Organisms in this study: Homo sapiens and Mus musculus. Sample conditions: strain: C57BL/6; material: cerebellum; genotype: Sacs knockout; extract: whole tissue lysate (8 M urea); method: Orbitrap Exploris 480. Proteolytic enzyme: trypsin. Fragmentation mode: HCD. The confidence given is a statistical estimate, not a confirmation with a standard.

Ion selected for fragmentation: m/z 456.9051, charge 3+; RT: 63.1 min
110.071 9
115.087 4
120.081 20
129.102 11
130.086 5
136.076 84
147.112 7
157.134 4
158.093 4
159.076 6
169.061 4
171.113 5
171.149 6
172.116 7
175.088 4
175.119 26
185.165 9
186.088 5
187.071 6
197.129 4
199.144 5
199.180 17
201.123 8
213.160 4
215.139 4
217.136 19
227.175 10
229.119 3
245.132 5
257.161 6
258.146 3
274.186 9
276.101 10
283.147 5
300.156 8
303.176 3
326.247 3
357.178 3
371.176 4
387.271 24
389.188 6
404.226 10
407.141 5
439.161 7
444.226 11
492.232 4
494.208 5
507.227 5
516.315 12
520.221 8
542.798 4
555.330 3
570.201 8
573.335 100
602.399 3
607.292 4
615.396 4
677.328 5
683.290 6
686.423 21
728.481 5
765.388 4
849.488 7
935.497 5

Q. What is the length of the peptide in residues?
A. Residue count: 12.

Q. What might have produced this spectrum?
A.
1) MISGMYLGEIVR | near certain

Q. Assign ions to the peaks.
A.
ion	m/z
imm(Y)	136.076
y1-17	158.093
int. GE-28	159.076
int. GE-18	169.061
int. LG	171.113
y1	175.119
int. IV-28	185.165
int. GE	187.071
int. IS	201.123
int. IV	213.160
a2	217.136
b2	245.132
y2-17	257.161
int. ISG	258.146
y2	274.186
int. SGM	276.101
int. LGE	300.156
b4-18	371.176
y3	387.271
b4	389.188
a5	492.232
y4	516.315
b5	520.221
y5-18	555.330
y5	573.335
b6	683.290
y6	686.423
y7	849.488

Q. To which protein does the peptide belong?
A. Hexokinase-3 (HK3, P52790, Homo sapiens), residues 750 to 761; number of other genes with the same peptide: 5.

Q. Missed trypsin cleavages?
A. Missed sites: 0.

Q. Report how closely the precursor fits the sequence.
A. Against the calculated m/z of 456.9053, the error is -0.5 ppm.